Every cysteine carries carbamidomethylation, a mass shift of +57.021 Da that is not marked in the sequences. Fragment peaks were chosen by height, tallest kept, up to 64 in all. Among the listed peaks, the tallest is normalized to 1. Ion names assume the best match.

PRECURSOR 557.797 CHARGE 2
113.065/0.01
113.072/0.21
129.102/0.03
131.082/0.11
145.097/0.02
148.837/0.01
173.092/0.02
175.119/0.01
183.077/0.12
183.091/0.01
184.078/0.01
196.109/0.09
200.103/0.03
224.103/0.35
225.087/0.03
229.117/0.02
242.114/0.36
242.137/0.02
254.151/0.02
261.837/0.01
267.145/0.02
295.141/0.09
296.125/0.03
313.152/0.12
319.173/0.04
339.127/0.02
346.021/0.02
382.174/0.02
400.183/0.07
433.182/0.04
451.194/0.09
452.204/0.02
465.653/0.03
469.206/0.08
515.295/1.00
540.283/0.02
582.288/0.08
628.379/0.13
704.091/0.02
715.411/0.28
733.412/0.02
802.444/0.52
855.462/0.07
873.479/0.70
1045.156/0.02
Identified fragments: 175.119 [y1 +R], 319.173 [y3 +GS], 515.295 [y5 +PV], 628.379 [y6 +I], 715.411 [y7 +S], 802.444 [y8 +S], 873.479 [y9 +A], 242.114 [b2 +[Acetyl]-AQ], 313.152 [b3 +A], 400.183 [b4 +S], 855.462 [y9-H2O], 224.103 [b2-H2O], 225.087 [b2-NH3], 295.141 [b3-H2O], 296.125 [b3-NH3], 382.174 [b4-H2O], 469.206 [b5-H2O], 582.288 [b6-H2O], 200.103 [int QA], 254.151 [int PVG]
Top candidate: [Acetyl]-AQASSIPVGSR (0.99)
PTMs: acetylation on the N-terminus
Chemical formula: C46H79N15O17
Explained intensity: 80%
Bond coverage: 7 of 10
Organism: Homo sapiens

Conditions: The sample was taken from Homo sapiens. Proteins were subjected to digestion with trypsin. Fragmentation = HCD.